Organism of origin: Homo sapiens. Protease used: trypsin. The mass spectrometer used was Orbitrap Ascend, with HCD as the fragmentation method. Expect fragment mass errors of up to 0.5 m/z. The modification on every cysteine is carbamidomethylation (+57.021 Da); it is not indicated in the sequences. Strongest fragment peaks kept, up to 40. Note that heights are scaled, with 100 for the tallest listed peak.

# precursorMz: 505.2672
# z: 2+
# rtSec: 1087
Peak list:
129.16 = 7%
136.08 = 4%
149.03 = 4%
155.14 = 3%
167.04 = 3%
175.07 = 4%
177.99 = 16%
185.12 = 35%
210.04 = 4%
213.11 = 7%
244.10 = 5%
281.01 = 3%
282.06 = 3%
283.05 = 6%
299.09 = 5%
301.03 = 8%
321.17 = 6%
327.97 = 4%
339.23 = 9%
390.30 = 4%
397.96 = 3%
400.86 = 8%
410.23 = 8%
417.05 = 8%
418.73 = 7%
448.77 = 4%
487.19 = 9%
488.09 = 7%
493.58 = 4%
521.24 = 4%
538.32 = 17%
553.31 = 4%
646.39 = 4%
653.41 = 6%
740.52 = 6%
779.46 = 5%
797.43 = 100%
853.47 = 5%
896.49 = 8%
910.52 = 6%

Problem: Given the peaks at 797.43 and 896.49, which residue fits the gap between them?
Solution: The match is valine (V): gap 99.06, residue mass 99.07.

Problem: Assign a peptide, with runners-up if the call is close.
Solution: LVGSDQAPGR[+10.0083] 99%

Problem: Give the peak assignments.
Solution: y8 797.43; y1 185.12; y5 538.32; y3 or b4-H2O 339.23; y4 410.23; y9 896.49; b2 213.11; y3-H2O 321.17; y8-H2O 779.46; y5-NH3 521.24; y9^2 448.77

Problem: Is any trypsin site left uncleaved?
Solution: Missed cleavages: none.